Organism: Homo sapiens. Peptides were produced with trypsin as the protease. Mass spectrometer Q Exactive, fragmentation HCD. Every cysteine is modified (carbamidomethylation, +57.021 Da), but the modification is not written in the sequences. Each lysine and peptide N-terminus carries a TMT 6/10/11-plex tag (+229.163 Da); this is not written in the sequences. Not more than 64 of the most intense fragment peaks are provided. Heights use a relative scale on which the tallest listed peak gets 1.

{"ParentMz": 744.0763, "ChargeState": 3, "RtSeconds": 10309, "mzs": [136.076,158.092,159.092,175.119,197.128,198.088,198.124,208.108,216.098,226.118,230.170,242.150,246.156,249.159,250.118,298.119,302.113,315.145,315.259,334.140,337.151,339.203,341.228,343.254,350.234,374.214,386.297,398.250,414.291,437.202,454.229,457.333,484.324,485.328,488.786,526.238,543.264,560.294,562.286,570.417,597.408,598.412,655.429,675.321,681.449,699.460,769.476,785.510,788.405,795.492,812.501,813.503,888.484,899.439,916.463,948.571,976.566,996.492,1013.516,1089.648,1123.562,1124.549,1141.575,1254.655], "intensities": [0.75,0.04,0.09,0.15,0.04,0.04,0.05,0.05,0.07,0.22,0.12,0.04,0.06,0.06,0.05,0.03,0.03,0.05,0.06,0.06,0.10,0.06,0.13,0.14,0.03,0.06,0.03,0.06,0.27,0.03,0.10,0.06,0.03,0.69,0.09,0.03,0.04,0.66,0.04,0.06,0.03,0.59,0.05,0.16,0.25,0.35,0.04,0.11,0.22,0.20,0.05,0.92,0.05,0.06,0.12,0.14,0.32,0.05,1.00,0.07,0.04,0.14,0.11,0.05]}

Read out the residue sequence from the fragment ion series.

The 3+ precursor ion, m/z 744.0763, has neutral mass 2229.207 Da.

y-ion series, C-terminus onward, starting at 19.018 (water plus a proton):
y1 175.119: +156.101 = R
y2 246.156: +71.037 = A
y3 374.214: +128.058 = Q
y4 560.294: +186.080 = W
y5 675.321: +115.027 = D
y6 788.405: +113.084 = L/I
y7 916.463: +128.058 = Q
y8 1013.516: +97.053 = P
y9 1141.575: +128.059 = Q
y10 1254.655: +113.080 = L/I
Remaining mass between the last y ion and MH+: 975.56 = an open gap

Starting from a proton (1.007), the b series reads from the N-terminus:
b1 343.254: +342.247 = L/I with the terminal +229.16
b2 414.291: +71.037 = A
b3 485.328: +71.037 = A
b4 598.412: +113.084 = L/I
b5 699.460: +101.048 = T
b6 813.503: +114.043 = N
b7 976.566: +163.063 = Y
b8 1089.648: +113.082 = L/I

Record: peptide LAALTNYLQPQLDWQAR, matched; mass 2229.211 Da, calculated. The masses do not tell L from I, so that choice is not read from the ladders.

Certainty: 99%
Labelled peaks:
* 136.076 = Y immonium
* 158.092 = y_1-NH3
* 159.092 = W immonium
* 175.119 = y_1
* 198.088 = internal-TN-H2O
* 198.124 = internal-QP-CO
* 216.098 = internal-TN
* 226.118 = internal-QP
* 230.170 = cleaved tag
* 242.150 = internal-LQ
* 246.156 = y_2
* 302.113 = internal-DW
* 315.145 = internal-WQ
* 315.259 = a_1
* 339.203 = internal-LQP
* 343.254 = b_1
* 374.214 = y_3
* 386.297 = a_2
* 414.291 = b_2
* 454.229 = internal-PQLD
* 457.333 = a_3
* 485.328 = b_3
* 543.264 = y_4-NH3
* 560.294 = y_4
* 562.286 = y_9-H2O++
* 570.417 = a_4
* 598.412 = b_4
* 675.321 = y_5
* 681.449 = b_5-H2O
* 699.460 = b_5
* 785.510 = a_6
* 788.405 = y_6
* 795.492 = b_6-H2O
* 813.503 = b_6
* 899.439 = y_7-NH3
* 916.463 = y_7
* 948.571 = a_7
* 976.566 = b_7
* 996.492 = y_8-NH3
* 1013.516 = y_8
* 1089.648 = b_8
* 1123.562 = y_9-H2O
* 1124.549 = y_9-NH3
* 1141.575 = y_9
* 1254.655 = y_10